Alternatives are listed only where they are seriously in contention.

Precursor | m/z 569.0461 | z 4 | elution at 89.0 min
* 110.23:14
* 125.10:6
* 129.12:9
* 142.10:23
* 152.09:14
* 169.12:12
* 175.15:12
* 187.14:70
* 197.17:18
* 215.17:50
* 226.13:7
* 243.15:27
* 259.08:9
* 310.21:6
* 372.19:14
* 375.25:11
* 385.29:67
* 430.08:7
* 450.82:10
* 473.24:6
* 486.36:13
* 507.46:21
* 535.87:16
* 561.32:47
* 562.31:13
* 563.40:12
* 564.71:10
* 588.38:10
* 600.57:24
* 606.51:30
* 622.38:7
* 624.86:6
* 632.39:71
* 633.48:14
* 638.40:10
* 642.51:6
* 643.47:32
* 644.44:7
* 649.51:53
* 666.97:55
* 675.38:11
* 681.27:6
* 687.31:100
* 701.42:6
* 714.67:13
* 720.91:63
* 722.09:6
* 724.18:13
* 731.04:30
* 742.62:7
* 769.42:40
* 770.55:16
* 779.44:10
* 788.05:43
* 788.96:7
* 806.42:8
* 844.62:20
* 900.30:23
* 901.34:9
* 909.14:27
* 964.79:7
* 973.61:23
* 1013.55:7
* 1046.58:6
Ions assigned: Imm-H at 110.23, y1 at 175.15, a2 at 187.14, b2-18 at 197.17, b2 at 215.17, b3-18 at 310.21, y3 at 375.25, y7^2+ at 385.29, y8^2+ at 450.82, y4-18 at 486.36, y9^2+ at 507.46, y5 at 561.32, y5 isotope at 562.31, y16^3+ at 606.51, y6 at 632.39, y6 isotope at 633.48, y11^2+ at 638.40, y17^3+ at 649.51, y12^2+ at 666.97, b12^2+ or y18^3+ at 687.31, y19^3+ at 720.91, y13^2+ at 731.04, y7 at 769.42, y7 isotope at 770.55, y14^2+ at 788.05, y15^2+ at 844.62, y16^2+ at 909.14, y17^2+ at 973.61, y9 at 1013.55
Best candidate: LTLEEINKGFDLMHAGESIR, secure, 99%
Monoisotopic mass: 2272.1522 Da; Bond coverage: 16 of 19; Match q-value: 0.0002

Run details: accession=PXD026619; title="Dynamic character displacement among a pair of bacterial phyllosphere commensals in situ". Species in the dataset: Rhizobium sp. Leaf68 and Sphingomonas sp. Leaf257. The protease here was trypsin. Mass spectrometer Orbitrap Fusion, fragmentation HCD. MS2 resolution: low (0.5 m/z tolerance).